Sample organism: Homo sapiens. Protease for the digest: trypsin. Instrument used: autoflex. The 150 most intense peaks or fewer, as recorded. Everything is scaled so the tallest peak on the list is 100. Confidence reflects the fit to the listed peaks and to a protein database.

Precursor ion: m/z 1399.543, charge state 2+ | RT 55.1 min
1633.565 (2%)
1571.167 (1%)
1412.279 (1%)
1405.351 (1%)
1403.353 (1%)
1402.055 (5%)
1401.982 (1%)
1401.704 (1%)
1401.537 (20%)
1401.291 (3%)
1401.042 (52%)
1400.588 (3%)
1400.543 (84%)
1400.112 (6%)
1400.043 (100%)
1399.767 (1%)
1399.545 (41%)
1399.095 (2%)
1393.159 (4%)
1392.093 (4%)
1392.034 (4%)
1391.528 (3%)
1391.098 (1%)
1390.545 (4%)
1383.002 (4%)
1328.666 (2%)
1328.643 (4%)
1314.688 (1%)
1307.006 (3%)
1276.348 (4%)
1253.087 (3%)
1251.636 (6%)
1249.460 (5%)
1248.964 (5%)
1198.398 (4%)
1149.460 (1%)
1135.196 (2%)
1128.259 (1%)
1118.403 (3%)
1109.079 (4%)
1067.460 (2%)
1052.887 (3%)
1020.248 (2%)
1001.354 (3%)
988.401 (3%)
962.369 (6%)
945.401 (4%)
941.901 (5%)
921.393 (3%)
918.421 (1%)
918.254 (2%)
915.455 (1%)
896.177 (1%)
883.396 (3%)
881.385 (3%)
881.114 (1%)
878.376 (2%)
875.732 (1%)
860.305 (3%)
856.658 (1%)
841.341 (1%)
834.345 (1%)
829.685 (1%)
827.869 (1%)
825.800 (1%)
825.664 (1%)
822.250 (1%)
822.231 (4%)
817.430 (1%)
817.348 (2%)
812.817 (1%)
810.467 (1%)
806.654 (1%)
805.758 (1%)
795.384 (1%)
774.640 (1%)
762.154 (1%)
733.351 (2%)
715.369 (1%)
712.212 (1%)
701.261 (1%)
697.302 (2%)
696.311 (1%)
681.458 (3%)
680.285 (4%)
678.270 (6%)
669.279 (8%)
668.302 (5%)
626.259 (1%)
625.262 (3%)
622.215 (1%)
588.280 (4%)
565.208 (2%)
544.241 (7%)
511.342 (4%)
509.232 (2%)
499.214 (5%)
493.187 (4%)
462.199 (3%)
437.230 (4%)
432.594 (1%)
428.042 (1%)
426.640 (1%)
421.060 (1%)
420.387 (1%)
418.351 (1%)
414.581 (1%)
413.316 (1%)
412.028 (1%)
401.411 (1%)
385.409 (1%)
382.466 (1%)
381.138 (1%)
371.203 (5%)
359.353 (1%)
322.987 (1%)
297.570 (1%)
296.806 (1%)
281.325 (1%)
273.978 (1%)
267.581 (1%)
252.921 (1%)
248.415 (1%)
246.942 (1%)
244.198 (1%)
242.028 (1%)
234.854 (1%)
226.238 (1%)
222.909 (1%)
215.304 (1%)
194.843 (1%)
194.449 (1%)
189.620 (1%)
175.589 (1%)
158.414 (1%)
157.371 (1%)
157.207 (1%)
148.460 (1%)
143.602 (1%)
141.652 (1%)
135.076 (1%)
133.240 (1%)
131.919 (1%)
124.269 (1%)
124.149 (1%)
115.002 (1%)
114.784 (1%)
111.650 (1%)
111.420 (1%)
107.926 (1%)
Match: TSLC[Carbamidomethyl]YAPSWVC[Carbamidomethyl]DGANDC[Carbamidomethyl]GDYSDER
Probability correct: 0.90
Other candidates: none
Modifications: carbamidomethylation on C4, carbamidomethylation on C11 and carbamidomethylation on C17; Molecular formula: C114H164N32O45S3; Intensity explained: 7%; Protein match: Prolow-density lipoprotein receptor-related protein 1 (LRP1, Q07954); Residues: 2663-2686; Neutral mass: 2797.071 Da; Order not shown by the fragments: T1-L3, P7-V10, C11-D16, G18-D19, Y20-R24
Identified fragments: 462.199 -> b4, 625.262 -> b5, 668.302 -> a6, 669.279 -> y5, 696.311 -> b6, 841.341 -> y7, 1001.354 -> y8, 1248.964 -> y21^2+, 1249.460 -> y21^2+ isotope, 1390.545 -> precursor-H2O^2+, 1633.565 -> y14